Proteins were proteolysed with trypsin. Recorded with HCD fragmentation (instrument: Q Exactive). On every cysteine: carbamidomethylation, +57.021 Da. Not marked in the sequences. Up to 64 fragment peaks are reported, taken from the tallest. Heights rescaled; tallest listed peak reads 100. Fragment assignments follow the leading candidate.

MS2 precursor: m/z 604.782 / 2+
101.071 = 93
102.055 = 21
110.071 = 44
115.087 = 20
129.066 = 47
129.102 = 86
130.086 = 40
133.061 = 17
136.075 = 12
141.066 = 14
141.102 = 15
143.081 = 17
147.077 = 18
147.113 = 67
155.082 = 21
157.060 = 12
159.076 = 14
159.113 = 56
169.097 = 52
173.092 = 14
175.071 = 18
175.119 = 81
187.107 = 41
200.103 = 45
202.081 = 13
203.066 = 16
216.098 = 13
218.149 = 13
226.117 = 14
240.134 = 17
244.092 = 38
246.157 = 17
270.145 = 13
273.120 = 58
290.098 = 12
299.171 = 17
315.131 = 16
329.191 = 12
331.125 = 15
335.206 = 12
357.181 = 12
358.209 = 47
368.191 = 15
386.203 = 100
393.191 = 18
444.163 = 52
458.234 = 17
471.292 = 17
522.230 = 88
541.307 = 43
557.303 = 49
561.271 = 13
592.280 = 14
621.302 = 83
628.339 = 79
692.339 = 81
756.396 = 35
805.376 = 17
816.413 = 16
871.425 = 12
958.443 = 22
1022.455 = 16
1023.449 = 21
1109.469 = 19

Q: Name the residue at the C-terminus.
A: R, that is, arginine.

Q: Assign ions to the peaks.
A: 101.071: Imm-Q | 102.055: Imm-E | 159.113: a2 | 169.097: b2-H2O | 175.119: y1 | 187.107: b2 | 246.157: y2 | 290.098: int(SSD) | 299.171: int(QAV) | 315.131: int(DQA) | 329.191: y3-CH4SO | 331.125: int(SDQ) | 393.191: y3 | 458.234: y4-CH4SO | 522.230: y4 | 557.303: y5-CH4SO | 621.302: y5 | 628.339: y6-CH4SO | 692.339: y6 | 756.396: y7-CH4SO | 871.425: y8-CH4SO | 1022.455: y9

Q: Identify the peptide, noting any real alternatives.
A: VSSDQAVEM[Oxidation]AR
P(correct): 99%

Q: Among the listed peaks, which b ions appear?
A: b2.